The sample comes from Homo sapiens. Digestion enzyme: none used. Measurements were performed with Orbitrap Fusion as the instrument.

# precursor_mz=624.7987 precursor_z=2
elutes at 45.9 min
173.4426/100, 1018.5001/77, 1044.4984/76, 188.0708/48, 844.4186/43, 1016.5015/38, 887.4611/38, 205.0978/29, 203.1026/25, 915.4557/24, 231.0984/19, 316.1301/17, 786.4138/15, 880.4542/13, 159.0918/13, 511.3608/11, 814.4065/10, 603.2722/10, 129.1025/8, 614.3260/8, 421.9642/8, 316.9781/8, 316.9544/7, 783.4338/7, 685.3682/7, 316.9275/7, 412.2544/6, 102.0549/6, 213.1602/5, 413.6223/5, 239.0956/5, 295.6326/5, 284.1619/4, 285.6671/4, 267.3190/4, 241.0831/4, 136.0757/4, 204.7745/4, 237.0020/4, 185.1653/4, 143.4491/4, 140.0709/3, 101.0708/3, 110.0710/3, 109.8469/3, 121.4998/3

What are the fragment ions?
205.0978 y(1) +W | 1018.5001 y(8) | 231.0984 b(2) +TE | 603.2722 b(5) +SER | 844.4186 b(7) +LQ | 915.4557 b(8) +A | 1044.4984 b(9) +E | 316.1301 y(2)-H2O | 203.1026 a(2) | 887.4611 a(8) | 1016.5015 a(9) | 101.0708 imm Q | 102.0549 imm E | 159.0918 imm W

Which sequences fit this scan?
TESERLQAEW
Confidence in the match: 99%
Alternatives: none found